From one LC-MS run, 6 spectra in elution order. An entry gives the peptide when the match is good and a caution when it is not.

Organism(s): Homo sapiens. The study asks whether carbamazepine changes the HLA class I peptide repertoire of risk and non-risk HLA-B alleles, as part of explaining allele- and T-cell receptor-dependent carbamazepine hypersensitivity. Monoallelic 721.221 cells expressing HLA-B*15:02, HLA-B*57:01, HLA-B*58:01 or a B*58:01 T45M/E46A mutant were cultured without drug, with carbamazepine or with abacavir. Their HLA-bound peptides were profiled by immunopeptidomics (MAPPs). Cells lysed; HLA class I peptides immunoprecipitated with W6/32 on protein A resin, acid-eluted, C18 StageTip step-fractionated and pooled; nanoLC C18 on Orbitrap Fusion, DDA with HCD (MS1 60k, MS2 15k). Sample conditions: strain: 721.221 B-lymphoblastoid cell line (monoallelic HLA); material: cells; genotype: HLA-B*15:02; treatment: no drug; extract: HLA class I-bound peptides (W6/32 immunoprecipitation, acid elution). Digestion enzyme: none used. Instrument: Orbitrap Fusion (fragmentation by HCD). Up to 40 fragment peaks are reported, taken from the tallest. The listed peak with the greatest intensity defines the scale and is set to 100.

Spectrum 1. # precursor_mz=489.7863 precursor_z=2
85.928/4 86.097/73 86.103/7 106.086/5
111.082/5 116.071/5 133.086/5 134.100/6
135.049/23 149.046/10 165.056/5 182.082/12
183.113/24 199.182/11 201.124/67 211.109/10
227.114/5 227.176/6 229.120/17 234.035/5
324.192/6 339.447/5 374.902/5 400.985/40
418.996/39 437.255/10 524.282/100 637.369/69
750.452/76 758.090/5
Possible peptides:
#1 EVLISRVY, probability 95%
Mods: none | Matched intensity: 69% | Cleavages seen: 5 of 7 | Order not shown by the fragments: E1-V2, R6-V7
Matched peaks: {"86.10": "imm(L/I)", "182.08": "y1", "199.18": "internal LI-CO", "201.12": "a2", "211.11": "b2-H2O", "227.18": "internal LI", "229.12": "b2", "324.19": "b3-H2O", "437.26": "y3", "524.28": "y4", "637.37": "y5", "750.45": "y6"}

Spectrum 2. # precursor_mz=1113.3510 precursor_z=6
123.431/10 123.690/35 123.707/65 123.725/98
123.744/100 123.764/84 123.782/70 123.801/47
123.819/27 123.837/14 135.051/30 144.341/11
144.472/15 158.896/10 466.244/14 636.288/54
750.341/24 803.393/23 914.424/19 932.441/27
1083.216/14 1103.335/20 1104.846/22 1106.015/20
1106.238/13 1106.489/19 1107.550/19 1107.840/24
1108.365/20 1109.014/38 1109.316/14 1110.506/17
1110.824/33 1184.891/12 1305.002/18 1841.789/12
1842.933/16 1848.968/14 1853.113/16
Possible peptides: unknown

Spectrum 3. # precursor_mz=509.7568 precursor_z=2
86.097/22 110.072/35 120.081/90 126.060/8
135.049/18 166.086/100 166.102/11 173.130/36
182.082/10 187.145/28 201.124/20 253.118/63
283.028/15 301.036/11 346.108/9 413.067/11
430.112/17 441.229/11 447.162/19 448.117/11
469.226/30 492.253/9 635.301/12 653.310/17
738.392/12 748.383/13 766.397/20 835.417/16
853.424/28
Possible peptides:
#1 SLMHPSISF, probability 90%
Mods: none | Matched intensity: 73% | Cleavages seen: 5 of 8 | Order not shown by the fragments: S1-L2, M3-H4, P5-S6
Matched peaks: {"86.10": "imm(L/I)", "110.07": "imm(H)", "120.08": "imm(F)", "166.09": "y1", "173.13": "a2", "201.12": "b2", "253.12": "y2", "441.23": "a4", "469.23": "b4", "635.30": "b6-H2O", "653.31": "b6", "748.38": "b7-H2O", "766.40": "b7", "835.42": "b8-H2O", "853.42": "b8"}

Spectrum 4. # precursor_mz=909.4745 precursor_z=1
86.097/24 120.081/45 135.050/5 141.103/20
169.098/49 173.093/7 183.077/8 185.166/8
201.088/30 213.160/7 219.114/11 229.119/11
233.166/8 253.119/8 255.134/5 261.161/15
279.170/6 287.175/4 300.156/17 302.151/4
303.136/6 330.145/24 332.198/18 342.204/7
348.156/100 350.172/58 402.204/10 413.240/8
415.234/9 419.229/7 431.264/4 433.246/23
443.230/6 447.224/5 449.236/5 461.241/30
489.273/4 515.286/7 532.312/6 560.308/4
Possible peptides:
#1 EAFLVPAY, probability 90%
Mods: none | Matched intensity: 77% | Cleavages seen: 5 of 7 | Order not shown by the fragments: E1-A2, A7-Y8
Matched peaks: {"86.10": "imm(L/I)", "120.08": "imm(F)", "141.10": "internal PA-CO", "169.10": "internal PA", "173.09": "a2", "185.17": "internal LV-CO", "201.09": "b2", "213.16": "internal LV", "219.11": "internal AF", "233.17": "internal FL-CO", "253.12": "y2", "261.16": "internal FL", "332.20": "internal AFL", "348.16": "b3", "350.17": "y3", "431.26": "internal AFLV", "433.25": "a4", "443.23": "b4-H2O", "449.24": "y4", "461.24": "b4", "532.31": "a5", "560.31": "b5"}

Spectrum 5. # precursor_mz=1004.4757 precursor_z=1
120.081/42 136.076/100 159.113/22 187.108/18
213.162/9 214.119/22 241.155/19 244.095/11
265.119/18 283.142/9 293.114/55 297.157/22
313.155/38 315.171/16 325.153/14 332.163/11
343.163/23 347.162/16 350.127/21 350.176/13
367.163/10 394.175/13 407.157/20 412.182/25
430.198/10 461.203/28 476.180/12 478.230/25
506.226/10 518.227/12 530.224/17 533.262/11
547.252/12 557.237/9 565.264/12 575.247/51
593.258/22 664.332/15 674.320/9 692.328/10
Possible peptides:
#1 SVYEGGVFF, probability 90%
Mods: none | Matched intensity: 65% | Cleavages seen: 4 of 8 | Order not shown by the fragments: S1-V2, E4-G6
Matched peaks: {"120.08": "imm(F)", "136.08": "imm(Y)", "159.11": "a2", "187.11": "b2", "214.12": "internal GGV", "244.10": "internal EGG", "265.12": "internal YE-CO", "293.11": "internal YE", "313.16": "y2", "343.16": "internal EGGV", "350.18": "b3", "407.16": "internal YEGG", "461.20": "b4-H2O", "518.23": "b5-H2O", "565.26": "a6", "575.25": "b6-H2O", "593.26": "b6", "664.33": "a7", "674.32": "b7-H2O", "692.33": "b7"}

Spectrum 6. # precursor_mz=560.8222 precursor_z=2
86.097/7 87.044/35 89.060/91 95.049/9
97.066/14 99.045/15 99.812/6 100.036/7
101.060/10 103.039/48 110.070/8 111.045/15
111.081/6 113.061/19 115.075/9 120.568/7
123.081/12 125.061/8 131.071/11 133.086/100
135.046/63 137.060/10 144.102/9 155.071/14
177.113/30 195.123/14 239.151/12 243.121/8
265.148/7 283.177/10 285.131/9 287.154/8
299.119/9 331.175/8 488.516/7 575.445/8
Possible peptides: unknown